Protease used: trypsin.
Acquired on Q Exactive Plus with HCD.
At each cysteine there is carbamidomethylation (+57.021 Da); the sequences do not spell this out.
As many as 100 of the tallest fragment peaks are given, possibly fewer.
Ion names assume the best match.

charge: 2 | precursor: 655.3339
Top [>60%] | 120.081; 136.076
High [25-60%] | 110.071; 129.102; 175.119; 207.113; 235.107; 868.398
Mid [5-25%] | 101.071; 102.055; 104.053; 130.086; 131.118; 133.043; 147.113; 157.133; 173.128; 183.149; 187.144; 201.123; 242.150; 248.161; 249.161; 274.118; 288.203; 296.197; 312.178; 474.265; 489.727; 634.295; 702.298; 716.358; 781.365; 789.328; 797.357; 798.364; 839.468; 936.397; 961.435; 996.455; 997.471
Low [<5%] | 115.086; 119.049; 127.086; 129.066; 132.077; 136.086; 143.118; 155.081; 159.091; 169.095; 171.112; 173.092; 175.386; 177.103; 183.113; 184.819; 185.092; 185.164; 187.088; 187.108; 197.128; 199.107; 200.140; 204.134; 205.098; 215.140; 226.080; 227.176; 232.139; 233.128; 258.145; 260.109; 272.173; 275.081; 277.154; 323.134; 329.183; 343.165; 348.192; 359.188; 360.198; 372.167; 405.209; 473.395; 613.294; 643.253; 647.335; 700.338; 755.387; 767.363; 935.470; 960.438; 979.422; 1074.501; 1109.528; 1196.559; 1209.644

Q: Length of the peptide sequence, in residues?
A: A total of 11 residues.

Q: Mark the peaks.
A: 175.119 y1 +R, 474.265 y4 +PTT, 634.295 y5 +C, 781.365 y6 +F, 868.398 y7 +S, 996.455 y8 +Q, 1109.528 y9 +L, 1196.559 y10 +S, 201.123 b2 +LS, 979.422 y8-17, 489.727 y8-18(2+), 183.113 b2-18, 296.197 b3-18, 173.128 a2, 329.183 internal-SLQ, 101.071 immonium Q, 120.081 immonium F, 133.043 immonium C(cam)

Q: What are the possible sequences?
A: LSLQSFCPTTR
How sure: 99%

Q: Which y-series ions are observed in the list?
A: y1, y4, y5, y6, y7, y8, y9 and y10.